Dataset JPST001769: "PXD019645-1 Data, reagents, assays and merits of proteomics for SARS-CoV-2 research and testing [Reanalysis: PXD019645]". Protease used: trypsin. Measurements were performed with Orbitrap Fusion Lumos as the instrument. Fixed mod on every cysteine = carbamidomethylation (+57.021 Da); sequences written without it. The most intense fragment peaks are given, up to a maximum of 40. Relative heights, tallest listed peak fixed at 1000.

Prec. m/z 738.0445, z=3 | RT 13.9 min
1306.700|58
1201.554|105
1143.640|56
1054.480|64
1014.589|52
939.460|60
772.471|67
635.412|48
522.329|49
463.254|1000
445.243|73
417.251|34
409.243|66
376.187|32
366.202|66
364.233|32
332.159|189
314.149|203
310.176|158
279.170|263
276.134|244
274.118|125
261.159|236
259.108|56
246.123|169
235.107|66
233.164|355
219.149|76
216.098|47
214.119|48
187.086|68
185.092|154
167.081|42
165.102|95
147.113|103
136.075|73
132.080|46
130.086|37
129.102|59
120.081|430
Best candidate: IFVNTDDTYEELHLIVYK
Estimated confidence: secure
Molecular formula: C103H154N22O32
Precursor mass error: +0.8 ppm
Matched intensity: 36%
Bonds covered: 10 of 17
Order taken from the database: I1-F2, V3-T8, E11-L12
Explained peaks:
1306.700|58 <y(10)>
1201.554|105 <none>
1143.640|56 <y(9)>
1054.480|64 <none>
1014.589|52 <y(8)>
939.460|60 <none>
772.471|67 <y(6)>
635.412|48 <y(5)>
522.329|49 <y(4)>
463.254|1000 <none>
445.243|73 <none>
417.251|34 <none>
409.243|66 <y(3)>
376.187|32 <none>
366.202|66 <none>
364.233|32 <int(LHL)>
332.159|189 <none>
314.149|203 <none>
310.176|158 <y(2)>
279.170|263 <none>
276.134|244 <none>
274.118|125 <none>
261.159|236 <b(2)>
259.108|56 <none>
246.123|169 <none>
235.107|66 <none>
233.164|355 <a(2)>
219.149|76 <none>
216.098|47 <none>
214.119|48 <none>
187.086|68 <none>
185.092|154 <none>
167.081|42 <none>
165.102|95 <none>
147.113|103 <y(1)>
136.075|73 <immonium Y>
132.080|46 <none>
130.086|37 <y(1)-17>
129.102|59 <y(1)-18>
120.081|430 <immonium F>